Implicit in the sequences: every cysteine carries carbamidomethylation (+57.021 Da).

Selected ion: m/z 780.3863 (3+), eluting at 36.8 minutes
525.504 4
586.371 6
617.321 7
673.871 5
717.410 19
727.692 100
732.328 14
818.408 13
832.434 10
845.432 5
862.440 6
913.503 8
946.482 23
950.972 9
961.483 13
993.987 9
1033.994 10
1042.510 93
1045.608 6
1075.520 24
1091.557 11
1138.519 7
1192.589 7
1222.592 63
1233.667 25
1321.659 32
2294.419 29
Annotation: 586.371 y5, 717.410 y6, 832.434 y7, 946.482 y8, 1075.520 y9, 1222.592 y10, 1321.659 y11, 818.408 y14++, 993.987 y17++, 1042.510 y18++, 727.692 y19+++, 1033.994 y18-NH3++
Best candidate: TGPPSTYADKVFENDMNIALR - 0.99
Modified residues: none
Elemental formula: C102H159N27O34S
Calculated monoisotopic mass: 2338.1263 Da
Bonds covered: 11 of 20
Neutral mass: 2338.137 Da
Order not fixed by the main ion series: T1-G2, S5-Y7, A8-K10, N17-R21

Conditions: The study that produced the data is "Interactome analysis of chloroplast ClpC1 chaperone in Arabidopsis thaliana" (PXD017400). Sample: Arabidopsis thaliana. Sample details: material: rosette leaf, StrepTactin affinity eluate. Digestion: trypsin. Analysis was carried out on Q Exactive.